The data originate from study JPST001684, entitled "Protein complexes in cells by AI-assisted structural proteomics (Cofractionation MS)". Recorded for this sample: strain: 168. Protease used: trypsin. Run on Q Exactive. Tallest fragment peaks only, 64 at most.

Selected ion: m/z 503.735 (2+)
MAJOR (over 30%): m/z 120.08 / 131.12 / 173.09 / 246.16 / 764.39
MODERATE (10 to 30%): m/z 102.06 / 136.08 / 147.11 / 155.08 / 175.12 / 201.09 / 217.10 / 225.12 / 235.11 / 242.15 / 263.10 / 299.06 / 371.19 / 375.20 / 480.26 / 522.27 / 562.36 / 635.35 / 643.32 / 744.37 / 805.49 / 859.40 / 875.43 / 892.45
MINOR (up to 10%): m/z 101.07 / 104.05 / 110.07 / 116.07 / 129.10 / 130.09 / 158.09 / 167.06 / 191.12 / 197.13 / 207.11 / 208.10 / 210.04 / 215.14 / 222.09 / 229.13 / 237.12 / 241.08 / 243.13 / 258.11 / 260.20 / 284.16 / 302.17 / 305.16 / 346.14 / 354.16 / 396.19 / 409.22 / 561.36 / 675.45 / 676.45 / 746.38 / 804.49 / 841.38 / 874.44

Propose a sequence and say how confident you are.
FDTYASFR (0.99)

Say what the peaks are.
mz,ion
175.12,y1
409.22,y3
480.26,y4
643.32,y5
744.37,y6
859.40,y7
263.10,b2
158.09,y1-NH3
305.16,y2-NH3
841.38,y7-H2O
346.14,b3-H2O
235.11,a2
120.08,imm(F)
136.08,imm(Y)